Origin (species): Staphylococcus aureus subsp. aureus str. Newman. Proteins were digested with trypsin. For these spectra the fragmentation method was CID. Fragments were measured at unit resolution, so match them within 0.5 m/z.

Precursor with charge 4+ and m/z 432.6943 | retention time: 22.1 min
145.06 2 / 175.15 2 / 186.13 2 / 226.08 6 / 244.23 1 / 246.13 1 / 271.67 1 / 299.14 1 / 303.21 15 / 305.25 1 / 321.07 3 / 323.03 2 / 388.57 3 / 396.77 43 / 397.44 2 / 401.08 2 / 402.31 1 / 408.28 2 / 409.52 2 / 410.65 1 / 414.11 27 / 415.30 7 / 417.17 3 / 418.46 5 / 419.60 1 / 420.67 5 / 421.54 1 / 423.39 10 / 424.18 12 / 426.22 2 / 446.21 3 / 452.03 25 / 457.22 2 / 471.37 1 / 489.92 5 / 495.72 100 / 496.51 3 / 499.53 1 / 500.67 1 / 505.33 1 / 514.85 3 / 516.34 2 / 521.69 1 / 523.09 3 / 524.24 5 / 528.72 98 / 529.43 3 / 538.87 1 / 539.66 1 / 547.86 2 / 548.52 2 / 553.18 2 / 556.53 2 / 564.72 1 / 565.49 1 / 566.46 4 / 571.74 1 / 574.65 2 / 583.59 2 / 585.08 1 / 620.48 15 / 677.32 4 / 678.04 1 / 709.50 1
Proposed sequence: GSVMNPNDHPHGGGEGR[+10.0083] (almost certain, 99%)
Mods: a heavy SILAC label on R17
Chemical formula: C62[13C]6H104N22[15N]4O25S
Bond coverage: 5 of 16
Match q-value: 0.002
Source protein: Large ribosomal subunit protein uL2 (rplB, A6QJ89)
Protein positions: 222-238
Observed mass: 1726.748 Da
Peak labels: 514.85 = y10^2+; 620.48 = y12^2+; 414.11 = y12^3+; 677.32 = y13^2+; 452.03 = y13^3+; 495.72 = y14^3+; 528.72 = y15^3+; 524.24 = y6-H2O; 226.08 = b3-H2O